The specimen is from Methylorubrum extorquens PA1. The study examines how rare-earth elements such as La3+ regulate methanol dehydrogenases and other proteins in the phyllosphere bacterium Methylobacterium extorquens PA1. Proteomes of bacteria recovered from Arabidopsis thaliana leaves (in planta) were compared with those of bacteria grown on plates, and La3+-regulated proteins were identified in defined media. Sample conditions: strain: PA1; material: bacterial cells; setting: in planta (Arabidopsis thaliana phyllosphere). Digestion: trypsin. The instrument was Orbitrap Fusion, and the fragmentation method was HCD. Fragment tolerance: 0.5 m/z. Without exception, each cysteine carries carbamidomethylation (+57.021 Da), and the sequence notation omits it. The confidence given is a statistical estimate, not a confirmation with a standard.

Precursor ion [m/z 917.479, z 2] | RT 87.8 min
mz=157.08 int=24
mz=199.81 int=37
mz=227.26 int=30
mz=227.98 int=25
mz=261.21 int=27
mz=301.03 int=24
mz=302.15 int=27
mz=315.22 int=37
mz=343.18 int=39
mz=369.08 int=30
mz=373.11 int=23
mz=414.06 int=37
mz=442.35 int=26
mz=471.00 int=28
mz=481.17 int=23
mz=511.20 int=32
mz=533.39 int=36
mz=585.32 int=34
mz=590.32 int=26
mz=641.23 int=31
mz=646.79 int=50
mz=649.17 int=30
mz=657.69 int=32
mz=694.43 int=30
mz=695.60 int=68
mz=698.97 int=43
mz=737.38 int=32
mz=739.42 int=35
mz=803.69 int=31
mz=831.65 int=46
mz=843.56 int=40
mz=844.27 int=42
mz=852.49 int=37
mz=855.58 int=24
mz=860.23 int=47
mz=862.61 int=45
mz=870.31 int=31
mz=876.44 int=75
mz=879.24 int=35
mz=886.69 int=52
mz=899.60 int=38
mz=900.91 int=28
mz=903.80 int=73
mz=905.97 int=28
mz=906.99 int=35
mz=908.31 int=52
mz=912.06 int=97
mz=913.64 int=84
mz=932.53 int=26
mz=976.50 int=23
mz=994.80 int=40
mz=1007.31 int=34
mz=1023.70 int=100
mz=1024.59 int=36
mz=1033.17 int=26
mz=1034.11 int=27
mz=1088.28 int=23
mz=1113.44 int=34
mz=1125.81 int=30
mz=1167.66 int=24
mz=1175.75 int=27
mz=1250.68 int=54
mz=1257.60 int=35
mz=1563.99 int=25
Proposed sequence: AINDAVGAVFPESQIFR (probable, 90%)
PTMs: none | Molecular formula: C83H128N22O25 | Intensity explained: 20% | Species: Methylorubrum extorquens
Matched peaks: 157.08 a2 or y1-H2O, 414.06 b4, 641.23 b7, 694.43 b8-H2O, 876.44 y7, 908.31 parent-H2O(2+), 1023.70 y8, 1024.59 y8+i, 1167.66 b12-NH3, 1175.75 y10-H2O, 1250.68 y11